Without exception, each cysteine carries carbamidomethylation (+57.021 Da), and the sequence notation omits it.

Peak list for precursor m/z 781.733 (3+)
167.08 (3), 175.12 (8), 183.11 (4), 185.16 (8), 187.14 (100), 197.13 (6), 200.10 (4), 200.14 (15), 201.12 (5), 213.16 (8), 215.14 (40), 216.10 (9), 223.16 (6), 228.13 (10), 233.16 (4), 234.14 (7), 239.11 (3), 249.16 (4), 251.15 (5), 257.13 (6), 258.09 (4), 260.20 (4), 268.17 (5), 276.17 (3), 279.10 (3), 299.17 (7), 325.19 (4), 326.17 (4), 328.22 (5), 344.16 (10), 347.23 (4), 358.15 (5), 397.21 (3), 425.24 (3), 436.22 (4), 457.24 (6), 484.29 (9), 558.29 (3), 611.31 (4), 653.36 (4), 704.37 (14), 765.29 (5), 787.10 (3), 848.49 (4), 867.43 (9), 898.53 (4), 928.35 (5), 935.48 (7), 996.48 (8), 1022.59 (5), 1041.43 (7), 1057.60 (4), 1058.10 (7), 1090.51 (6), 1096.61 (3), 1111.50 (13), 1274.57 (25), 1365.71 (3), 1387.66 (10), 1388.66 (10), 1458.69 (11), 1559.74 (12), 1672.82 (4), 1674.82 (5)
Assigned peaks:
* 234.14 = y2
* 347.23 = y3
* 484.29 = y4
* 704.37 = y6
* 867.43 = y7
* 996.48 = y8
* 1111.50 = y9
* 1274.57 = y10
* 1387.66 = y11
* 1458.69 = y12
* 1559.74 = y13
* 1672.82 = y14
* 215.14 = b2
* 328.22 = b3
* 197.13 = b2-18
* 653.36 = b6-18
* 187.14 = a2
* 183.11 = int LS-18
* 201.12 = int LS
* 216.10 = int SQ
* 223.16 = int HI-28
* 251.15 = int HI
* 257.13 = int QQ
* 279.10 = int YD
* 344.16 = int SQQ
* 358.15 = int GYH
* 457.24 = int LSQQ
* 1388.66 = y11 iso1
What it could be:
  TILSQQLTAIYDEYGYHISK | high, 99%
Modifications: none | Elemental formula: C107H163N25O34 | Matched intensity: 65% | From protein: Phosphoglucomutase 2 (pgm2, A0A8C4IV70) | Location: 461-480 | Organism: Dicentrarchus labrax | Neutral mass: 2342.177 Da | Residues whose order the peaks leave open: T1-I2, S4-Q6, G15-Y16, S19-K20

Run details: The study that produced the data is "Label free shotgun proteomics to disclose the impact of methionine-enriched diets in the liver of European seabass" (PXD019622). In terms of species, the sample is from Dicentrarchus labrax. The sample: material: liver; time: 85 days of feeding. The protein sample was treated with trypsin for digestion. Acquired on Q Exactive.